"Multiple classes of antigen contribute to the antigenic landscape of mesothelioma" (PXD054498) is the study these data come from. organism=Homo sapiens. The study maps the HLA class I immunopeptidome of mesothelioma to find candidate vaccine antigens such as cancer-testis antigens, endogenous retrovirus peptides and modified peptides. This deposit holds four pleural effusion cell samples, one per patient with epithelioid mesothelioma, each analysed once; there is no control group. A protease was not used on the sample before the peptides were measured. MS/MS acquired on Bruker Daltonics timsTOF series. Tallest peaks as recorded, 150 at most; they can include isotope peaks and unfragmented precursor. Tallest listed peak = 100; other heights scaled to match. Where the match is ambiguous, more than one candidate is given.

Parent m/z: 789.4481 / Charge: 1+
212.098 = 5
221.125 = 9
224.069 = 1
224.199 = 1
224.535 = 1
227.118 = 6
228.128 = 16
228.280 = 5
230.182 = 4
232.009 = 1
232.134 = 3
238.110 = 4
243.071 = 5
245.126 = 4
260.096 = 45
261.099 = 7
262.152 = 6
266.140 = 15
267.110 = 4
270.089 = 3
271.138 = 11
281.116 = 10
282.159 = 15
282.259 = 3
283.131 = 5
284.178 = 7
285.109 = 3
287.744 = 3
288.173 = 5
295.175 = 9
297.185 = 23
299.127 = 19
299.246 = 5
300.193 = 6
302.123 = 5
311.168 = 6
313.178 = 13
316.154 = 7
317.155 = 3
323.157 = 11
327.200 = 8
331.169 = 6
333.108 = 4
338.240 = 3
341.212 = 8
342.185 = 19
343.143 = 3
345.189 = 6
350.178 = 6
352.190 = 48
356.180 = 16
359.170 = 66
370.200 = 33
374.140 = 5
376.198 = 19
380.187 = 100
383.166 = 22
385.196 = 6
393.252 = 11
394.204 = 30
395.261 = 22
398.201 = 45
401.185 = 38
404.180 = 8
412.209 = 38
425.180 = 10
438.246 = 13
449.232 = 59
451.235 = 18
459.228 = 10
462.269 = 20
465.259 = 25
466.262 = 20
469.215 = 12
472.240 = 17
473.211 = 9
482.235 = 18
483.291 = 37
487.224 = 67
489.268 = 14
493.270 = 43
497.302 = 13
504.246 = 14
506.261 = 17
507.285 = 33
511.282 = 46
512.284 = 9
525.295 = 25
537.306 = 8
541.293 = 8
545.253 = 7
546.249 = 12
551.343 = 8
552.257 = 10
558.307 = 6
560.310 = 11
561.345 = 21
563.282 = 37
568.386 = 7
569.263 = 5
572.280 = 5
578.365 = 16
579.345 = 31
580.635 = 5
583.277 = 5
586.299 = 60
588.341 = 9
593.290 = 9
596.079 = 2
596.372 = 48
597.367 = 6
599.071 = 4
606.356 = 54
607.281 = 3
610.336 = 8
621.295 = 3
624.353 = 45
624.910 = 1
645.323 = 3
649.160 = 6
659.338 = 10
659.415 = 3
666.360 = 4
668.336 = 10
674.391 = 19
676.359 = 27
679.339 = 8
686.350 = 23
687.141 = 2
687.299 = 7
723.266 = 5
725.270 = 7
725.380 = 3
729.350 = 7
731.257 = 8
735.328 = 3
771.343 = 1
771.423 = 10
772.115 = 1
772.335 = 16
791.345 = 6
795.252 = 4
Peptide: LLGGPSVF (fairly high, 90%); alternatively LGGPSVFL (very low, 10%)
More than one sequence is compatible with the scan.
Formula: C38H60N8O10 | Theoretical neutral mass: 788.4432 Da | Precursor mass error: -3.1 ppm | Explained intensity: 21% | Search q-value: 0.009 | Measured neutral mass: 788.441 Da
Marked peaks, assuming the first: 341.212: b4 | 352.190: y3 | 449.232: y4 | 497.302: a6 | 506.261: y5 | 507.285: b6-H2O | 525.295: b6 | 545.253: y6-H2O | 563.282: y6 | 596.372: a7 | 597.367: a7 M+1 | 606.356: b7-H2O | 624.353: b7 | 676.359: y7 | 771.423: parent-H2O